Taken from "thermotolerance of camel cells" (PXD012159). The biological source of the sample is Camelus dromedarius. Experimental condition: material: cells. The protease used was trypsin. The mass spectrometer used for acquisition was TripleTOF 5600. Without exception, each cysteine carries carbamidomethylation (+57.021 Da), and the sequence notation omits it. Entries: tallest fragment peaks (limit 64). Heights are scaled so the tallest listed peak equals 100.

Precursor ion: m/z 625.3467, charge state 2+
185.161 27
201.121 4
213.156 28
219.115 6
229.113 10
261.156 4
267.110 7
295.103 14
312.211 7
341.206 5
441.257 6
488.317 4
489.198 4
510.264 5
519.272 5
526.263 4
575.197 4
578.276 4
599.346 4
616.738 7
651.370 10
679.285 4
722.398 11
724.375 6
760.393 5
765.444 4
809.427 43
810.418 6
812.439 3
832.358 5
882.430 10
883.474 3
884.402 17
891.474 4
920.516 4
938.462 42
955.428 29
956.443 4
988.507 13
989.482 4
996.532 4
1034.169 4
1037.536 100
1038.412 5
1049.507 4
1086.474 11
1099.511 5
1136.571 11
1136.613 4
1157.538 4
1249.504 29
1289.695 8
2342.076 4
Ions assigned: 488.317 y4, 651.370 y5 +Y, 722.398 y6 +A, 809.427 y7 +S, 938.462 y8 +E, 1037.536 y9 +V, 519.272 y9 2+, 1136.613 y10 +V, 213.156 b2 +LV, 441.257 b4 +VE, 599.346 b6 +SA, 891.474 b8 +YE, 510.264 y9-H2O 2+, 185.161 a2, 201.121 internal VE-CO, 229.113 internal VE, 810.418 y7 M+1
Ranking:
#1 LVVESAYEVIK (high, 99%)
Modifications: none; Formula: C58H96N12O18; Theoretical neutral mass: 1248.6966 Da; Share of listed intensity explained: 54%; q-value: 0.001; Protein: L-lactate dehydrogenase (Cadr_000029168, A0A5N4C677); Protein positions: 244-254; Protein's organism: Camelus dromedarius; Stretches of unproven order: V9-K11
Looks chimeric with: YMACCLLYR, charge 2, m/z 625.27; its peaks: 295.103 b2, 724.375 y5, 884.402 y6, 955.428 y7, 1086.474 y8